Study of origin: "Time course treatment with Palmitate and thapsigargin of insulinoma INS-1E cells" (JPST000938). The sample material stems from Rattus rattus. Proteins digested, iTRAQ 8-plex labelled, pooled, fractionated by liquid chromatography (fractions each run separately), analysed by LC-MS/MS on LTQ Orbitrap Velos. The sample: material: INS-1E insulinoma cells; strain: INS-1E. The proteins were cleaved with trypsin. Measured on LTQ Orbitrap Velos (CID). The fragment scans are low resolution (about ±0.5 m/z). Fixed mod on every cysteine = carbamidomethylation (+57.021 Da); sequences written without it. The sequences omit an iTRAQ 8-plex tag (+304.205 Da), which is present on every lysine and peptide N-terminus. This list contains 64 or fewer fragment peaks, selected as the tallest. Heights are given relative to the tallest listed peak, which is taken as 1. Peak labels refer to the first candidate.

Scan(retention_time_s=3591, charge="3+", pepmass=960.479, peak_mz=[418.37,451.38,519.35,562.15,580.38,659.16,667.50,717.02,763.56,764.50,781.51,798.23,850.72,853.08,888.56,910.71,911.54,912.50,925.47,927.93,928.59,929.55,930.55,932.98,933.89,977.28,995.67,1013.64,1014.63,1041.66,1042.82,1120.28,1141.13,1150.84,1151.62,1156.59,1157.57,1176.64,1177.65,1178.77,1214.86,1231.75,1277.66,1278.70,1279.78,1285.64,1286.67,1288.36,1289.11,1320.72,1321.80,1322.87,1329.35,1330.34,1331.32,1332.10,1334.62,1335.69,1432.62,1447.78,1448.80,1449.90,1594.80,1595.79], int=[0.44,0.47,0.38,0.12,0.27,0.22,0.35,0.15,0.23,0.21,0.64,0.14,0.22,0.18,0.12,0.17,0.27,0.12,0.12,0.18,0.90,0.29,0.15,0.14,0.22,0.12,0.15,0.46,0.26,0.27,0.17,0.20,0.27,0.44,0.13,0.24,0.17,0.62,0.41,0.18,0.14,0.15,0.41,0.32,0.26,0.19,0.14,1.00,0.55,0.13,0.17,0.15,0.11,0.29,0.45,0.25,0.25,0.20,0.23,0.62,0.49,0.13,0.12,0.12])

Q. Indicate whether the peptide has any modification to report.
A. Modified: yes (oxidation on M11 and oxidation on M15).

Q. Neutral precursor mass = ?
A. In daltons, 2878.415, from (m/z − 1.00728) × 3.

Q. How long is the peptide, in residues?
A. Residues: 19.

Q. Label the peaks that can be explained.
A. 928.59 is y5, 781.51 is y4, 1176.64 is b7, 1447.78 is b10, 1448.80 is b10+i, 451.38 is y1, 1013.64 is b6, 418.37 is b1, 1150.84 is b17^2, 1277.66 is b8, 1177.65 is b7+i, 519.35 is b2, 667.50 is y3, 1278.70 is b8+i, 929.55 is y5+i, 1041.66 is y6, 580.38 is y2, 1014.63 is b6+i, 1334.62 is b9, 1156.59 is y7, 763.56 is b4, 1432.62 is y9, 933.89 is y13^2, 659.16 is b9-H2O^2, 1335.69 is b9+i, 1285.64 is y8, 1157.57 is y7+i, 1042.82 is y6+i, 717.02 is y9^2, 995.67 is b6-H2O, 1231.75 is y18^2, 798.23 is b11^2, 1286.67 is y8+i, 1594.80 is b11, 1595.79 is b11+i

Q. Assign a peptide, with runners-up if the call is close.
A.
  ITPFSYYTGIM[Oxidation]EDIM[Oxidation]NSEK (high)

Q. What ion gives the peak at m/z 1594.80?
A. m/z 1594.80 corresponds to b11, i.e. the first 11 residues (ITPFSYYTGIM), charge 1+.

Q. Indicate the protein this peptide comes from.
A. Fam91a1 protein (Fam91a1, B2RYP3, Rattus norvegicus), residues 92 to 110.